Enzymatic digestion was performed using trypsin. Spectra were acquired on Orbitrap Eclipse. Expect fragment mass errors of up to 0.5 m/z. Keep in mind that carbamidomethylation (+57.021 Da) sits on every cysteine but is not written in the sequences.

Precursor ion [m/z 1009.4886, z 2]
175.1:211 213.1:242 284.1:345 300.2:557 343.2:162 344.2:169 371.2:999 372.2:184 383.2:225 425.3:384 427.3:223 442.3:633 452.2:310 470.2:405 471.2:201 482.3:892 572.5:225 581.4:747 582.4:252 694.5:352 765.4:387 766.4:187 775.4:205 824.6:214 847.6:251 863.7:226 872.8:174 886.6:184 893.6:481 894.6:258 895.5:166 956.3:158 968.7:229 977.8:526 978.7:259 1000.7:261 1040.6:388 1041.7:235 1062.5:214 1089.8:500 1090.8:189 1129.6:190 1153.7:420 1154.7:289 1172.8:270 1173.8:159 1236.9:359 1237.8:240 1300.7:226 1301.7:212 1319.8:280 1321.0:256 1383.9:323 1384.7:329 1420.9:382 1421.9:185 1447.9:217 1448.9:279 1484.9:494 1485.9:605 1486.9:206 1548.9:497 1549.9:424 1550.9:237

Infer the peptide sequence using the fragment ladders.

In neutral form, the 2+ precursor at m/z 1009.4886 has a mass of 2016.963 Da.

y series, C-terminal end first, starting from the mass of water plus a proton (19.018):
y1 175.1: +156.1 = R
y3 425.3: +250.2 = a gap that fits H + L/I, or S + Y (order open)
y4 482.3: +57.0 = G
y5 581.4: +99.1 = V
y6 694.5: +113.1 = L/I
y7 765.4: +70.9 = A
y8 893.6: +128.2 = K/Q
y9 1040.6: +147.0 = maybe F, or M(+15.99)
y10 1153.7: +113.1 = L/I
y11 1300.7: +147.0 = maybe F, or M(+15.99)
y13 1548.9: +248.2 = a gap that fits F + T, or M(+15.99) + T (order open)
The last y ion falls 469.1 short of MH+, which corresponds to a gap (residues unknown)

For the b series, read from the N-terminus and start from a proton (1.007):
b 300.2: +299.2 = a gap that fits L/I + W (order open)
b 371.2: +71.0 = A
b 470.2: +99.0 = V

These steps get as far as [299.2 Da]AV[248.2 Da][147.0 Da]L[147.0 Da](K/Q)ALVG[250.2 Da]R, leaving the gaps open. Any L could be I.

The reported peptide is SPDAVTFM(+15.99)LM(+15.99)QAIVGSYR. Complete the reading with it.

299.2 Da is SPD, whose residues add up to 299.112.
248.2 Da is TF, whose residues add up to 248.116.
147.0 Da is M(+15.99), whose residues add up to 147.035.
147.0 Da is M(+15.99), whose residues add up to 147.035.
250.2 Da is SY, whose residues add up to 250.095.
The peptide's calculated mass is 2016.965 Da.

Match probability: 0.99
Explained peaks:
m/z 175.1: y1
m/z 425.3: y3
m/z 482.3: y4
m/z 581.4: y5
m/z 694.5: y6
m/z 765.4: y7
m/z 893.6: y8
m/z 1040.6: y9
m/z 1153.7: y10
m/z 1300.7: y11
m/z 1548.9: y13
m/z 824.6: y14^2+
m/z 300.2: b3
m/z 371.2: b4
m/z 470.2: b5
m/z 452.2: b5-H2O
m/z 847.6: b8-H2O
m/z 343.2: a4
m/z 442.3: a5
m/z 1000.7: p-H2O^2+
m/z 372.2: b4 13C
m/z 582.4: y5 13C
m/z 766.4: y7 13C
m/z 894.6: y8 13C
m/z 1041.7: y9 13C
m/z 1154.7: y10 13C
m/z 1301.7: y11 13C
m/z 1549.9: y13 13C